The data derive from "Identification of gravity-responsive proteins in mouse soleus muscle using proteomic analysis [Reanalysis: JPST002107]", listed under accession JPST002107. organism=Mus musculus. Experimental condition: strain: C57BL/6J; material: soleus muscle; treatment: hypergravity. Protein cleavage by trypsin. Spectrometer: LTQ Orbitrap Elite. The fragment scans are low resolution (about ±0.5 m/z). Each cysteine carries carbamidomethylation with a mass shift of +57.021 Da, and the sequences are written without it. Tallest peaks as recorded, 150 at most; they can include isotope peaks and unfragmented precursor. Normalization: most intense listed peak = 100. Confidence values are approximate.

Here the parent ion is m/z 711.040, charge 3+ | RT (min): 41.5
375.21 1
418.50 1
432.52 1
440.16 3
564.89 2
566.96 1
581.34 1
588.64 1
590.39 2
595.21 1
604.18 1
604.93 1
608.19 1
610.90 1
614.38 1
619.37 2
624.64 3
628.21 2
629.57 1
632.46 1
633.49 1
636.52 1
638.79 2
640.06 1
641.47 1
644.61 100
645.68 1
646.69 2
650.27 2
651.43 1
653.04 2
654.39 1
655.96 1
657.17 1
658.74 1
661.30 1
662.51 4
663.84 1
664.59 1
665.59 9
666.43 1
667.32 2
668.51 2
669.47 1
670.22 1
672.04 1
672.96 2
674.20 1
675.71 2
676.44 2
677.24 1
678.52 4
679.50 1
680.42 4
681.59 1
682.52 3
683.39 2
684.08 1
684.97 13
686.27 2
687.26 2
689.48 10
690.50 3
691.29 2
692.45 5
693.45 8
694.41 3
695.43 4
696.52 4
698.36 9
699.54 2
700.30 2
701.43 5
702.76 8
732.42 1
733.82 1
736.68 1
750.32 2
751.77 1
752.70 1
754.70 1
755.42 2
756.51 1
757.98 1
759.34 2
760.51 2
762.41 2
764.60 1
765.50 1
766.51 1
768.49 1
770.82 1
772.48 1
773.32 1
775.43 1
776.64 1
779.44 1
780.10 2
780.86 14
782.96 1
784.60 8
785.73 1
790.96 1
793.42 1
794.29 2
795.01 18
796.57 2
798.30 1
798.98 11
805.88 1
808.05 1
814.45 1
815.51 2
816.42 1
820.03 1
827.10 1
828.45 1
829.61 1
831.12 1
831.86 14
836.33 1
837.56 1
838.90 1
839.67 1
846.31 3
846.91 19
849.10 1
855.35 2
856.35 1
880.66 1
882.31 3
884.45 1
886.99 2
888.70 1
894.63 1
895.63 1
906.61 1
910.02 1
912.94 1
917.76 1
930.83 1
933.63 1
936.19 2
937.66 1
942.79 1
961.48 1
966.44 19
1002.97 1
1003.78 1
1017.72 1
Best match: none found